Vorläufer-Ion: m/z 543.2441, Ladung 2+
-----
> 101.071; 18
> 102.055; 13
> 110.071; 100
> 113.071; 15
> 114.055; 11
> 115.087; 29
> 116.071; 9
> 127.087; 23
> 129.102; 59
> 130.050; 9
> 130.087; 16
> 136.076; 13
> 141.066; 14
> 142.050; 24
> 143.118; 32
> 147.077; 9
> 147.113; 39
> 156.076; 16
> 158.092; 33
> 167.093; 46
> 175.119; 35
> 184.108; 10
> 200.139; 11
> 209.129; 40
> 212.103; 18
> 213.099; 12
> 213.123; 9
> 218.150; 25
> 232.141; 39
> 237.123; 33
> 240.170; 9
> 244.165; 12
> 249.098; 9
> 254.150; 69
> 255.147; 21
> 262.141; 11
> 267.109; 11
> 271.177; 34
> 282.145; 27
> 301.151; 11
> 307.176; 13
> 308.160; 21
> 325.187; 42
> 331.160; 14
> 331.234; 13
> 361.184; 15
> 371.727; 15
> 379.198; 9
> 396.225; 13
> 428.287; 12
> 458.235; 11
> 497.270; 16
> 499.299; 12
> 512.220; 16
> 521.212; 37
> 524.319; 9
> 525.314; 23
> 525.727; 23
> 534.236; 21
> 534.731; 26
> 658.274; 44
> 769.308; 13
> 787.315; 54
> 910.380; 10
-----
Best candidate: [Carbamidomethyl]-QIEHC[Carbamidomethyl]EGR
Reliability: tentative
Other candidates: none close
Fragment annotation:
  175.119 y1+
  232.141 y2+
  361.184 y3+
  521.212 y4+
  658.274 y5+
  787.315 y6+
  769.308 y6-H2O+
  282.145 b2-NH3+
  158.092 a1+
  271.177 a2+
  534.236 parent-H2O++
  534.731 parent-NH3++
  101.071 imm. Q
  102.055 imm. E
  110.071 imm. H

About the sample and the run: The origin of the sample is Homo sapiens. The proteins were cleaved with trypsin. Run on Q Exactive, fragmented with HCD.